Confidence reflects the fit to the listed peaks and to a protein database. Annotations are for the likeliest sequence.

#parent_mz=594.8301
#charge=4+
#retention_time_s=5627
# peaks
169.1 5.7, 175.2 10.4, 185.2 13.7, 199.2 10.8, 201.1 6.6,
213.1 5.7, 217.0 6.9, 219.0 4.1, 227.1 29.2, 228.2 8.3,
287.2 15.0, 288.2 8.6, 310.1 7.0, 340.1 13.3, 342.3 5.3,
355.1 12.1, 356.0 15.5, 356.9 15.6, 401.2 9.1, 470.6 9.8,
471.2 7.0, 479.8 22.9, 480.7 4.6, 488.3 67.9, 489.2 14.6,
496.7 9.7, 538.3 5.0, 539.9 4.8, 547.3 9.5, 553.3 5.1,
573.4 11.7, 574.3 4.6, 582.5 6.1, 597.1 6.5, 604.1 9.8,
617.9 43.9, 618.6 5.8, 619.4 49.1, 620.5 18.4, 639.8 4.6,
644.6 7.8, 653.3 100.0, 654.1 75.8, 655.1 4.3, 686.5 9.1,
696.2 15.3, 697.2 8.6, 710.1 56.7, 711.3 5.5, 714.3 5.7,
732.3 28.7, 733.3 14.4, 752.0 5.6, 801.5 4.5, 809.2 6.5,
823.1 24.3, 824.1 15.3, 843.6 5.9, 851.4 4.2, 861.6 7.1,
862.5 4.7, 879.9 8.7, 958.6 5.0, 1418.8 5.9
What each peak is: y_1 +R = 175.2 | y_3 +LL = 401.2 | y_3++ = 201.1 | y_4 +S = 488.3 | y_5 +M = 619.4 | y_5++ = 310.1 | y_6 +L = 732.3 | y_7 +E = 861.6 | y_8 +P = 958.6 | y_8++ = 479.8 | b_2 +LV = 213.1 | b_3 +E = 342.3 | b_8++ = 496.7 | b_9++ +I = 553.3 | b_10++ +E = 617.9 | b_11++ +A = 653.3 | b_12 +L = 1418.8 | b_12++ = 710.1 | b_14++ +PE = 823.1 | b_15++ +L = 879.9 | y_4-NH3 = 471.2 | y_6-H2O = 714.3 | y_7-H2O = 843.6 | a_2 = 185.2 | y_4 isotope = 489.2 | y_5 isotope = 620.5 | y_6 isotope = 733.3 | y_7 isotope = 862.5
Sequence: LVEIHREDIEALPELMSLLR, 99%
Modifications: none
Calculated monoisotopic mass: 2375.2883 Da
Intensity explained: 59%
Bonds covered: 13 of 19
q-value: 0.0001
Neutral mass: 2375.291 Da
Order taken from the database: L1-V2, I4-D8

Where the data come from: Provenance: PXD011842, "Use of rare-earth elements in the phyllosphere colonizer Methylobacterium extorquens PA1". In terms of species, the sample is from Methylorubrum extorquens PA1. Sample conditions: strain: PA1; material: bacterial cells. Protease: trypsin. Spectra from Orbitrap Fusion, fragmentation method HCD. Low-resolution MS/MS; allow 0.5 m/z on fragment masses.